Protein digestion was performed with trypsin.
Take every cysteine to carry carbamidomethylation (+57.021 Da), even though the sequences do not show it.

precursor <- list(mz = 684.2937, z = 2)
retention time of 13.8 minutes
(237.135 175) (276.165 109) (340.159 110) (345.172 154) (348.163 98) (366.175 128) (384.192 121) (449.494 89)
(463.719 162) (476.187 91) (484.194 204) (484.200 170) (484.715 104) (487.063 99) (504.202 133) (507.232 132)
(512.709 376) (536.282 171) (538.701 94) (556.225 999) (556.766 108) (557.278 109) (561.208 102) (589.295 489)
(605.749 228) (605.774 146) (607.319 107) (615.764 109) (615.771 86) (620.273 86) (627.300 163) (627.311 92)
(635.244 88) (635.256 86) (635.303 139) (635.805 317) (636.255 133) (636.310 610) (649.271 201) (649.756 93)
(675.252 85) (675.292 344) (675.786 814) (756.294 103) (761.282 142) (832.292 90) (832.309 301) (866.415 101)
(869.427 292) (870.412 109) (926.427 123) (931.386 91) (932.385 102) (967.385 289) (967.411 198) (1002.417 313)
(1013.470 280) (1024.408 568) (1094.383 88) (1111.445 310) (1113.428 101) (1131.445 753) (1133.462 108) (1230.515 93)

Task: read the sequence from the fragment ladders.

The precursor has m/z 684.2937 and charge 2+, which gives a neutral mass of 1366.573 Da.

Start at 19.018 (water plus a proton) and follow the y series from the C-terminus:
y 761.282: +742.264 = an unread stretch
y 832.309: +71.027 = A
y 931.386: +99.077 = V
y 1002.417: +71.031 = A
y 1131.445: +129.028 = E
y 1230.515: +99.070 = V
MH+ exceeds the last y ion by 137.07, corresponding to H

b series, reading in from the N-terminus, initial value a proton (1.007):
b2 237.135: +236.128 = a mass that would fit H + V
b3 366.175: +129.040 = E
b5 536.282: +170.107 = a mass that would fit A + V, or G + L/I
b6 607.319: +71.037 = A
The last b ion falls 742.25 short of MH+ minus water, which corresponds to an unread stretch

Together the steps give HVEAVA[gap 742.264], with each open stretch written as its mass.

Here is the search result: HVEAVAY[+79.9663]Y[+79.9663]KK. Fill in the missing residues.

742.264: Y[+79.9663]Y[+79.9663]KK, 742.249 by calculation
Its calculated mass is 1366.572 Da, and the precursor gives 1366.573.

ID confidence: 99%
Fragment assignments:
ion	m/z
b2	237.135
b3-H2O	348.163
b3	366.175
b5	536.282
b6	607.319
y9(2+)	615.764
prec-H3PO4(2+)	635.303
prec-H2O(2+)	675.292
prec-NH3(2+)	675.786
y4	761.282
y5	832.309
y6	931.386
y6 13C	932.385
y7	1002.417
y8-H2O	1113.428
y8	1131.445
y9	1230.515